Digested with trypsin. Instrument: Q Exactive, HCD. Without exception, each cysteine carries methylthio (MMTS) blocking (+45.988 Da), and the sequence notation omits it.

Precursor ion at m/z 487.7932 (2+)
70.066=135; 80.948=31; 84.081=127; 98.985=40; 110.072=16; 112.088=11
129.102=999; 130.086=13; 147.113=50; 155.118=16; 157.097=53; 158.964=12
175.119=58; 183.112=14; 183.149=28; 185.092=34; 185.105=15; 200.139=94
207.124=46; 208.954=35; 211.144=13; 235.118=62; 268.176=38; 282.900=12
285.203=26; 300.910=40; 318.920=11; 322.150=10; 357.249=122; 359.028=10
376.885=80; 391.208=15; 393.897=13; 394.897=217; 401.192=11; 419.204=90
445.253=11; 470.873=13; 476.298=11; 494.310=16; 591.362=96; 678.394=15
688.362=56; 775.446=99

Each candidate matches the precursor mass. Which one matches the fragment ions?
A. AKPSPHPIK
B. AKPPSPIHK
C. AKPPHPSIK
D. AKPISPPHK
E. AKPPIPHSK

Which one? A, AKPSPHPIK. Compare the matched b and y ions: 7 for A, 5 for B, 4 for C, 4 for D and 4 for E.

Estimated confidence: 99%
Peak assignments: y1-H2O 129.102; immonium P 70.066; immonium K-NH3 84.081; y3 357.249; y7 775.446; y5 591.362; b2 200.139; PSPH internal 419.204; y1 147.113; y4 494.310; immonium H 110.072; y6 678.394; b2-NH3 183.112; y1-NH3 130.086; y4-H2O 476.298; PHPI internal 445.253; SPH internal 322.150